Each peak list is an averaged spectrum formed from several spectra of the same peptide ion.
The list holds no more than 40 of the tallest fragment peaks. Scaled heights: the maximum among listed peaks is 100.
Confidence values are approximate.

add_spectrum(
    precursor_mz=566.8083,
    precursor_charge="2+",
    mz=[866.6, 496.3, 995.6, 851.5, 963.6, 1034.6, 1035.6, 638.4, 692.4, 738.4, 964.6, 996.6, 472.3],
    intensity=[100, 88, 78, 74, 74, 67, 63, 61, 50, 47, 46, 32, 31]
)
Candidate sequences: {"HEAWITL[Label:13C(6)]EK": "very strong, 99%"}
Elemental formula: C46[13C]6H79N13O15; Calculated mass: 1131.6020 Da; Share of listed intensity explained: 43%; Bond coverage: 4 of 8; Order not shown by the fragments: A3-I5, L7-K9
Annotation: y4 496.3 | y7 866.6 | y8 995.6 | b6 738.4 | y8 M+1 996.6

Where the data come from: Organism: Escherichia coli. Which fragmentation method? HCD. Fragment masses are of low resolution, good to about 0.5 m/z.